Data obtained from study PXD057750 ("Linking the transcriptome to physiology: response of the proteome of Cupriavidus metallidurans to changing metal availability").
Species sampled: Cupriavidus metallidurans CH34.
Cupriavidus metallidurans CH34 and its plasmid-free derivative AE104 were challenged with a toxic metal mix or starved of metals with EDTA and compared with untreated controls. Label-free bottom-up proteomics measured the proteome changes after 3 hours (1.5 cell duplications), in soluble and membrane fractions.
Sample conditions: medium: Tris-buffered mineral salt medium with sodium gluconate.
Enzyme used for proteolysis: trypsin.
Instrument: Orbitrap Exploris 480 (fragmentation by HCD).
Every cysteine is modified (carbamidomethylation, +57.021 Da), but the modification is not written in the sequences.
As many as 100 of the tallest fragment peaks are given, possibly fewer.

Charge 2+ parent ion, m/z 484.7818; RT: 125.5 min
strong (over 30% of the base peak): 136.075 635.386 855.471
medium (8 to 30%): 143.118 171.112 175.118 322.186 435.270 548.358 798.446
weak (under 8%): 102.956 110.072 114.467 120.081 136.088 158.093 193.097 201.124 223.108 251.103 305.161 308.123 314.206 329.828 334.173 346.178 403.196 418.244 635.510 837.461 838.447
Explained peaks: [(175.118, "y1"), (322.186, "y2"), (435.270, "y3"), (548.358, "y4"), (635.386, "y5"), (798.446, "y6"), (855.471, "y7"), (171.112, "b2"), (334.173, "b3"), (158.093, "y1-NH3"), (305.161, "y2-NH3"), (418.244, "y3-NH3"), (837.461, "y7-H2O"), (838.447, "y7-NH3"), (403.196, "b4-H2O"), (143.118, "a2"), (201.124, "int. SL"), (223.108, "int. YS-CO"), (251.103, "int. YS"), (308.123, "int. GYS"), (314.206, "int. SLL"), (120.081, "imm. F"), (136.075, "imm. Y")]
ID: IGYSLLFR, probability 99%
Molecular formula: C47H73N11O11; Mass error: -0.1 ppm; Explained intensity: 94%; Protein match: Malate dehydrogenase (mdh, Q1LKG0); Peptide ends: one end was not made by the enzyme; Order not shown by the fragments: none